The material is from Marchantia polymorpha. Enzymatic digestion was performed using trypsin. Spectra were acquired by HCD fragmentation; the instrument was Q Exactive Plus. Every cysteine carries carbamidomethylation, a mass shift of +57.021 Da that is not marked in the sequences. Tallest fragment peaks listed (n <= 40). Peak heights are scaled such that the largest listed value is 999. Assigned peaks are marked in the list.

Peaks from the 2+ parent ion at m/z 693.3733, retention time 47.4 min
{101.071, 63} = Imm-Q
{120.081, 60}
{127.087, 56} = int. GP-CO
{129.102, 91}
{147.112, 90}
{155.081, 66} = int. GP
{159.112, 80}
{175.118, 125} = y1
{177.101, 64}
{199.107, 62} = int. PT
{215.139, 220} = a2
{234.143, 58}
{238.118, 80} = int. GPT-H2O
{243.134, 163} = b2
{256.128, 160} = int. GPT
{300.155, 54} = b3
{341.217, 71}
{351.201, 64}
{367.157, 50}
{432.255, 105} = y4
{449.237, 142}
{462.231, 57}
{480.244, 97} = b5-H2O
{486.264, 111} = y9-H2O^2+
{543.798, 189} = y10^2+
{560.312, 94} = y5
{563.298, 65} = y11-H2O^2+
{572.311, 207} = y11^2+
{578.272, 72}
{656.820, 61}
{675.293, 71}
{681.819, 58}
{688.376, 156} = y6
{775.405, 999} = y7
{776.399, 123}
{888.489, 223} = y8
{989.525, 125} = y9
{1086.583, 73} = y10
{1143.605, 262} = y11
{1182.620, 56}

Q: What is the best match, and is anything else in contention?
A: LEGPTISQQSAVR - very strong, 99%

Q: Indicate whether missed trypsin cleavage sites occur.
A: None were missed.

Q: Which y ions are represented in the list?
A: y1, y4, y5, y6, y7, y8, y9, y10 and y11.

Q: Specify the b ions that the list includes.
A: b2 and b3.

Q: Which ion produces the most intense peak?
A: Assignment for m/z 775.405: y7, i.e. the last 7 residues (SQQSAVR), charge 1+.